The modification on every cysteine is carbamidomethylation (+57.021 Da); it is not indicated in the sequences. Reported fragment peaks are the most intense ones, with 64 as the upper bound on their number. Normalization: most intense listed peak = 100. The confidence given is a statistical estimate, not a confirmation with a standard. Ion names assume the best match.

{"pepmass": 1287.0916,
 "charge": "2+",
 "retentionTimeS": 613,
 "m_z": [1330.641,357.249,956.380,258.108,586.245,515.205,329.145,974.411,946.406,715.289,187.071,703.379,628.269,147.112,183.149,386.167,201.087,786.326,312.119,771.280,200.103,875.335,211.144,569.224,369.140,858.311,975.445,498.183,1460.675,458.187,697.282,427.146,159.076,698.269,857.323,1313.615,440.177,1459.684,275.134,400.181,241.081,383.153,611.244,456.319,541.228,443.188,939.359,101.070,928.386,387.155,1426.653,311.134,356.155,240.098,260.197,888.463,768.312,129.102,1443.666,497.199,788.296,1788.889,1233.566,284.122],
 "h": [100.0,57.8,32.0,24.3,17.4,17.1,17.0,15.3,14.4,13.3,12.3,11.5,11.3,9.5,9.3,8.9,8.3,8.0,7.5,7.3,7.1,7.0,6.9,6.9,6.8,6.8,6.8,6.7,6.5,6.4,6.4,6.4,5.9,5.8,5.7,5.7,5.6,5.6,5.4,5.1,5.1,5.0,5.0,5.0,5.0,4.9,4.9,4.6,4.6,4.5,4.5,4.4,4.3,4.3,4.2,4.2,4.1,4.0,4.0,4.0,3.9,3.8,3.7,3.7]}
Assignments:
  147.112 y1 +K
  260.197 y2 +L
  357.249 y3 +P
  456.319 y4 +V
  703.379 y6 +CS
  888.463 y8 +GQ
  1330.641 y13
  1459.684 y14 +E
  187.071 b2 +DA
  258.108 b3 +A
  386.167 b4 +Q
  515.205 b5 +E
  586.245 b6 +A
  715.289 b7 +E
  786.326 b8 +A
  129.102 y1-H2O
  1313.615 y13-NH3
  240.098 b3-H2O
  369.140 b4-NH3
  497.199 b5-H2O
  498.183 b5-NH3
  569.224 b6-NH3
  697.282 b7-H2O
  698.269 b7-NH3
  768.312 b8-H2O
  159.076 a2
  183.149 internal-PL-CO
  200.103 internal-AQ
  201.087 internal-EA
  211.144 internal-PL
  284.122 internal-EPG
  311.134 internal-AQE-H2O
  329.145 internal-AQE
  356.155 internal-PGSN
  400.181 internal-AAQE
  443.188 internal-PGSNS
  458.187 internal-QEAE
  101.070 imm(Q)
Assignment: DAAQEAEAGTGLEPGSNSGQCSVPLK
How sure: very strong
Alternative assignments: none in contention
Modified residues: only the fixed ones
Formula: C104H169N31O43S
Precursor error: -1.0 ppm
Share of listed intensity explained: 70%
Order not fixed by the main ion series: D1-A2, G9-L12, P14-S18, G19-Q20, C21-S22

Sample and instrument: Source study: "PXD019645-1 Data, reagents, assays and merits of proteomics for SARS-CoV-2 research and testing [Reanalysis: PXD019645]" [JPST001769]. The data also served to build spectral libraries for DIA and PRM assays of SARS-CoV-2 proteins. The proteins were cleaved with trypsin. Spectra were acquired on Orbitrap Fusion Lumos.